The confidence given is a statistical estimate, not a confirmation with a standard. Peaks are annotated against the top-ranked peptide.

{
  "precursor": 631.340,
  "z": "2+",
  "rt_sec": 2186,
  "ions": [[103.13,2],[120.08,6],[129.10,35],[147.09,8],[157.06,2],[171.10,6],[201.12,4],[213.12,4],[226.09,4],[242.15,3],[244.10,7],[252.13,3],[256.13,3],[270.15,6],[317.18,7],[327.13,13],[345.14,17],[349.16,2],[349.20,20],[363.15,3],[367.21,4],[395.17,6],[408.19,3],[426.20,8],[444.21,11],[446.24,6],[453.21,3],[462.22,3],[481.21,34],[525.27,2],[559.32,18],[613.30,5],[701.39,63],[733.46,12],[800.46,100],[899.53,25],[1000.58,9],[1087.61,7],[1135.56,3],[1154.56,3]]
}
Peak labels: 157.06 b2-H2O, 201.12 internal TV, 345.14 b4-H2O, 363.15 b4, 444.21 b5-H2O, 446.24 y4, 462.22 b5, 559.32 y5, 701.39 y7, 800.46 y8, 899.53 y9, 1000.58 y10, 1087.61 y11
Possible sequences:
1. SSSTVVAALEAAR | confident, 99%
Formula: C52H92N16O20
Calculated mass: 1260.6674 Da
Bond coverage: 7 of 12
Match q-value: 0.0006
Measured neutral mass: 1260.665 Da
Specificity: one end was not made by the enzyme

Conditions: Digestion protease: trypsin.